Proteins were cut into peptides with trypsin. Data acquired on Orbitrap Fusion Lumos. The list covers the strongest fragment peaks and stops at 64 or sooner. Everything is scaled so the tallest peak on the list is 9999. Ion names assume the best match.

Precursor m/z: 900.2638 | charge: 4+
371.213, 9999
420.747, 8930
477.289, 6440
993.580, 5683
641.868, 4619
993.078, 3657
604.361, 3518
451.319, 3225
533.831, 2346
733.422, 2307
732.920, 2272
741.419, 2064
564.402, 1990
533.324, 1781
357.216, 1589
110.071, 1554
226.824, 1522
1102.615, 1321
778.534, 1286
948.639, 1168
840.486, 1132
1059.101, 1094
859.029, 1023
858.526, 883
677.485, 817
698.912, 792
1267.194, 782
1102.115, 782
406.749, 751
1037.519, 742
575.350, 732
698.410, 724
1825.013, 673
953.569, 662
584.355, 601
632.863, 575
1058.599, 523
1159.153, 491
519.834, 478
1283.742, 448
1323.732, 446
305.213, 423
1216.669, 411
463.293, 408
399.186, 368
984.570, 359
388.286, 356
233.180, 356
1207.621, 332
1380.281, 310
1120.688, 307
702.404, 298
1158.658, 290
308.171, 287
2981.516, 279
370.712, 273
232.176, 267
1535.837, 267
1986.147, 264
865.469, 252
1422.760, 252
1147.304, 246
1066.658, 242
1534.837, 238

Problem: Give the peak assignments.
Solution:
mz,ion
451.319,y1 +K[TMTpro]
564.402,y2 +I
677.485,y3 +L
778.534,y4 +T
948.639,y6 +GI
1120.688,y8 +GD
1283.742,y9 +Y
858.526,y10++ +K[TMTpro]
993.078,y13++ +PGD
1058.599,y14++ +M
1102.115,y15++ +S
1158.658,y16++ +L
533.324,b2 +[TMTpro]-LD
604.361,b3 +A
741.419,b4 +H
371.213,b4++
840.486,b5 +V
420.747,b5++
953.569,b6 +L
477.289,b6++
1066.658,b7 +I
533.831,b7++
584.355,b8++ +T
641.868,b9++ +D
698.410,b10++ +L
984.570,y13-NH3++
575.350,b8-H2O++
632.863,b9-H2O++
732.920,b11-H2O++
308.171,internal-AHV
702.404,internal-PGDK[TMTpro]
865.469,internal-PGDK[TMTpro]Y
110.071,H immonium
305.213,tag ion
698.912,b10++ isotope
733.422,b11-H2O++ isotope
859.029,y10++ isotope
993.580,y13++ isotope
1059.101,y14++ isotope
1102.615,y15++ isotope
1159.153,y16++ isotope

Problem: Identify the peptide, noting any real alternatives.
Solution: [TMTpro]-LDAHVLITDLSMPGDK[TMTpro]YGDGITLIK[TMTpro] 99%

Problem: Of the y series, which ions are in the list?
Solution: y1, y2, y3, y4, y6, y8, y9, y10, y13, y14, y15 and y16.

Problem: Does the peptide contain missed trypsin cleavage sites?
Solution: No cut occurred after K16, so the count is 1.

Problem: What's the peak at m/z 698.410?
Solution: m/z 698.410 is assigned as b10++, that is, the first 10 residues (LDAHVLITDL), charge 2+.

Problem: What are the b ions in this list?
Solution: b2, b3, b4, b5, b6, b7, b8, b9 and b10.